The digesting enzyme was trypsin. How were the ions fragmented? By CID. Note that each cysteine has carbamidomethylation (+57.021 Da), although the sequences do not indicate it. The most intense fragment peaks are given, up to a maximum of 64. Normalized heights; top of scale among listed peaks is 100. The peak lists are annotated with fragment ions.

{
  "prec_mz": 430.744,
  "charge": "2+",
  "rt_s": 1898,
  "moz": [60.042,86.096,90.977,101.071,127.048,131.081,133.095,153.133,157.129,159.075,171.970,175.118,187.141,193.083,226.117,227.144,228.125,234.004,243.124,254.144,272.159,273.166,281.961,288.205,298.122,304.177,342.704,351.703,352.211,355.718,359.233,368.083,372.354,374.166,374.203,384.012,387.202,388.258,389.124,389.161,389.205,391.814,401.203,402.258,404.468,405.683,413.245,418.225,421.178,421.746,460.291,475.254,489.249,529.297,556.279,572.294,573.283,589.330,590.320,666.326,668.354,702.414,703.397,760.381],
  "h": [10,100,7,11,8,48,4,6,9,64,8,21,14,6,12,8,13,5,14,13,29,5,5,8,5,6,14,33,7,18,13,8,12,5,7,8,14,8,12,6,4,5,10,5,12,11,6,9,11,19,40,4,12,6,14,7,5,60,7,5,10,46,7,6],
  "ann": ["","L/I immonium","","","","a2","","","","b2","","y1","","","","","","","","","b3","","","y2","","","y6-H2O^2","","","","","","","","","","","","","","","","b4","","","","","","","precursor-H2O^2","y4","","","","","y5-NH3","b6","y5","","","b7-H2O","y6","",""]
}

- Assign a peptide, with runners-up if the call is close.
  SAIETAIR
Est. probability: 0.98